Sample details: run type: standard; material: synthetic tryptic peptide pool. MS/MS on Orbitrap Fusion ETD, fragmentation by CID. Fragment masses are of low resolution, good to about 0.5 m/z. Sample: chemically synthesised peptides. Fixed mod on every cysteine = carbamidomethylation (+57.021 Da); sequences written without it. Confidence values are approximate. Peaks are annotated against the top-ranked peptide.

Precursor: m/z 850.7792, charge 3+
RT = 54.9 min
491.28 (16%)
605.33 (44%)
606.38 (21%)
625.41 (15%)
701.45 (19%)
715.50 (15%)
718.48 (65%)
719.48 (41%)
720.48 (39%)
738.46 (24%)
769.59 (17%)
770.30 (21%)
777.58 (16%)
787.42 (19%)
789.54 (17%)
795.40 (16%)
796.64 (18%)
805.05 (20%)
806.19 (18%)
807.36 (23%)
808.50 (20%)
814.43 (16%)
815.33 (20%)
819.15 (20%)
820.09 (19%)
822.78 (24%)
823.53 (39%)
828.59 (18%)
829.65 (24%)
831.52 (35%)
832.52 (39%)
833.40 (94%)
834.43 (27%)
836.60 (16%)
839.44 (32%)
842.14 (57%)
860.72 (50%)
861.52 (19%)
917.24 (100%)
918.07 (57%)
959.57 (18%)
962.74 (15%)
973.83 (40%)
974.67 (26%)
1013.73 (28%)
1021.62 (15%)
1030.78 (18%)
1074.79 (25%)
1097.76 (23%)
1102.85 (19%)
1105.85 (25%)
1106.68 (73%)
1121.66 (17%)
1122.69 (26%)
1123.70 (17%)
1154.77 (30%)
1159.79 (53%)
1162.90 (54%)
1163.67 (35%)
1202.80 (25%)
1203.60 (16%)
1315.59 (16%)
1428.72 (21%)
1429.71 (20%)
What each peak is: [(491.28, "y5"), (605.33, "y6 +N"), (718.48, "y7 +L"), (831.52, "y8 +L"), (959.57, "y9 +Q"), (1122.69, "y10 +Y"), (962.74, "y17^2"), (1162.90, "y20^2 +IWT"), (1315.59, "b11"), (1428.72, "b12 +I"), (796.64, "b13^2 +Y"), (860.72, "b14^2 +Q"), (917.24, "b15^2 +L"), (973.83, "b16^2 +L"), (1030.78, "b17^2 +N"), (1102.85, "b19^2 +SG"), (1202.80, "b21^2 +LS"), (701.45, "y7-NH3"), (814.43, "y8-NH3"), (738.46, "b6-H2O"), (787.42, "b13-H2O^2"), (1021.62, "b17-H2O^2"), (606.38, "y6 isotope"), (1123.70, "y10 isotope"), (1429.71, "b12 isotope")]
Suggested sequence: ILIWTEDGHSYIYQLLNSGLSK
Match confidence: firm
Modified residues: none; Elemental formula: C118H180N28O35; Monoisotopic mass: 2549.3166 Da; Precursor mass error: -0.3 ppm; Share of listed intensity explained: 39%; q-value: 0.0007; Neutral mass: 2549.316 Da; Order taken from the database: I3-T5, E6-Y11, S18-G19, L20-S21